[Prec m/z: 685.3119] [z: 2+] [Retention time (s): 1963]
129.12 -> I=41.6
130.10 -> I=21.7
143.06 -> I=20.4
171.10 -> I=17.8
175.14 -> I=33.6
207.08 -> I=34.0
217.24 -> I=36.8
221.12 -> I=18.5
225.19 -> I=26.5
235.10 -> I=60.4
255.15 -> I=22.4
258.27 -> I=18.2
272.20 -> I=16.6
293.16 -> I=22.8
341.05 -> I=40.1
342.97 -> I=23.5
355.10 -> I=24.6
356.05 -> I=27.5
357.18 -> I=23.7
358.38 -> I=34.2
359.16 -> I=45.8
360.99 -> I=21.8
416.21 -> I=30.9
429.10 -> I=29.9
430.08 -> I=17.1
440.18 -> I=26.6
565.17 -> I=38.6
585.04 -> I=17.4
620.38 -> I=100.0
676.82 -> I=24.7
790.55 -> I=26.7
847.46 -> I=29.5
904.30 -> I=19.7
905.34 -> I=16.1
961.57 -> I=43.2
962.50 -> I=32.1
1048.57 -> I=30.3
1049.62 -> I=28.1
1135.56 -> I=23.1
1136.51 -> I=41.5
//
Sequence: M(+15.99)SSSGGGGIGFGSPR, probability 99%
Mods: oxidation on M1
Calculated mass: 1368.6092 Da
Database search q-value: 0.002
Species: Mycolicibacterium smegmatis
What each peak is:
ion	m/z
y_1	175.14
a_2	207.08
b_2	235.10
y_2-NH3	255.15
y_2	272.20
y_3	359.16
y_4	416.21
y_6	620.38
y_8	790.55
y_9	847.46
y_11	961.57
y_11 isotope	962.50
y_12	1048.57
y_13	1135.56

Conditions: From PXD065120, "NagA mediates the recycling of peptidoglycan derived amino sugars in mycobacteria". The sample comes from Mycolicibacterium smegmatis. Sample details: material: whole cells; medium: Middlebrook 7H9; time: mid-exponential phase (OD600 0.8); genotype: nagA deletion mutant. enzyme=trypsin. Note that the instrument was Orbitrap Fusion. MS2 resolution: low (0.5 m/z tolerance).